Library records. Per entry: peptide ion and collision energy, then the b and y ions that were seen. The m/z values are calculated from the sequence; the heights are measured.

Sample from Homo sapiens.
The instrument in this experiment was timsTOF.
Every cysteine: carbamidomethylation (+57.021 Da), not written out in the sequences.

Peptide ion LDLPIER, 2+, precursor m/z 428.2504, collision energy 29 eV
304.162 0.62 [y2]
417.246 0.49 [y3]
514.298 0.93 [y4]
627.382 1.00 [y5]
681.382 0.77 [b6]
742.409 0.32 [y6]

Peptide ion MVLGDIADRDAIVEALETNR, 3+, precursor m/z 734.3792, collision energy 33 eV
344.200 0.69 [b3]
390.210 0.42 [y3]
401.222 0.33 [b4]
416.712 0.58 [y7++]
486.253 0.40 [b9++]
516.249 0.29 [b5]
519.252 0.31 [y4]
543.766 1.00 [b10++]
579.285 0.69 [b11++]
632.336 0.34 [y5]
703.373 0.40 [y6]
751.384 0.42 [y13++]
832.416 0.38 [y7]
929.469 0.36 [y17++]
931.484 0.25 [y8]
986.011 0.34 [y18++]
1270.646 0.17 [b12]

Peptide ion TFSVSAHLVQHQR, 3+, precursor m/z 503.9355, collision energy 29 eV
440.236 0.54 [y3]
459.257 0.67 [y7++]
538.291 0.61 [y9++]
568.295 0.08 [y4]
587.826 0.60 [y10++]
631.342 1.00 [y11++]
667.363 0.89 [y5]
668.344 0.46 [b12++]
780.448 0.56 [y6]
917.506 0.42 [y7]
1075.576 0.16 [y9]

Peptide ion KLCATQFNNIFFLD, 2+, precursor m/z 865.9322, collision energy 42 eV
394.197 0.79 [y3]
541.266 0.86 [y4]
574.302 0.55 [b5]
702.360 1.00 [b6]
849.429 0.27 [b7]
1077.515 0.47 [b9]
1190.599 0.46 [b10]
1337.667 0.31 [b11]

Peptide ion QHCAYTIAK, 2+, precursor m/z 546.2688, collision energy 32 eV
218.150 0.95 [y2]
331.234 0.49 [y3]
426.155 0.84 [b3]
432.282 0.50 [y4]
497.193 0.33 [b4]
595.345 0.48 [y5]
660.256 0.45 [b5]
666.382 0.89 [y6]
761.304 0.42 [b6]
826.413 1.00 [y7]
945.425 0.46 [b8]
963.472 0.46 [y8]

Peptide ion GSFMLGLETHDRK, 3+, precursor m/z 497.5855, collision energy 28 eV
303.214 0.43 [y2]
478.251 0.67 [y8++]
534.793 1.00 [y9++]
555.300 0.28 [y4]
600.314 0.52 [y10++]
673.848 0.06 [y11++]
955.496 0.46 [y8]
1068.580 0.19 [y9]

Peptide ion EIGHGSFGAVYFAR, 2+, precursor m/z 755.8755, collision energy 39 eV
437.214 0.77 [b4]
494.236 0.81 [b5]
556.288 0.58 [y4]
726.393 0.54 [y6]
728.336 0.67 [b7]
783.415 0.88 [y7]
785.358 0.46 [b8]
930.483 0.74 [y8]
955.463 0.74 [b10]
1017.515 1.00 [y9]
1074.537 0.87 [y10]
1268.617 0.45 [y12]
1336.632 0.38 [b13]

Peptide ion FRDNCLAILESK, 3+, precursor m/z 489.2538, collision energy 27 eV
234.145 0.55 [y2]
267.127 0.49 [b4++]
304.177 0.56 [b2]
363.187 0.24 [y3]
419.204 0.26 [b3]
476.271 0.82 [y4]
533.247 0.56 [b4]
552.287 0.15 [b9++]
589.356 0.68 [y5]
659.843 0.05 [y11++]
660.393 1.00 [y6]
693.277 0.70 [b5]
773.477 0.17 [y7]
806.361 0.53 [b6]
877.398 0.76 [b7]
990.483 0.26 [b8]

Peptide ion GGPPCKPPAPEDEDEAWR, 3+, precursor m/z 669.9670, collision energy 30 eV
396.197 0.15 [b8++]
432.235 0.18 [y3]
469.186 0.44 [b5]
480.242 0.06 [b10++]
561.278 0.37 [y4]
573.739 1.00 [y9++]
597.281 0.20 [b6]
609.257 0.33 [y10++]
657.784 0.30 [y11++]
676.305 0.11 [y5]
694.334 0.15 [b7]
706.310 0.28 [y12++]
824.351 0.22 [b16++]
850.373 0.15 [y14++]
862.424 0.31 [b9]
898.899 0.30 [y15++]
920.374 0.25 [y7]
1049.417 0.21 [y8]
1088.519 0.07 [b11]
1146.470 0.26 [y9]
1411.612 0.07 [y12]

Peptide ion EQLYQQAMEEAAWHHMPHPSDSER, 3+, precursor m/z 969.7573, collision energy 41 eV
258.108 0.80 [b2]
371.193 0.65 [b3]
665.291 0.47 [y11++]
690.305 1.00 [y6]
861.410 0.76 [b7]
924.417 0.46 [y8]
1023.931 0.91 [y17++]
1123.479 0.67 [y19++]
1187.508 0.81 [y20++]
1325.582 0.44 [y22++]

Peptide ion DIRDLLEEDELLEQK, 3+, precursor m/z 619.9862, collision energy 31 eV
404.214 0.62 [y3]
428.232 0.47 [b7++]
500.246 0.64 [b4]
517.298 0.69 [y4]
613.330 0.79 [b5]
630.382 0.40 [y5]
726.414 0.47 [b6]
759.425 0.43 [y6]
855.457 0.57 [b7]
856.423 1.00 [b14++]
874.452 0.27 [y7]
1003.494 0.50 [y8]
1228.569 0.43 [b10]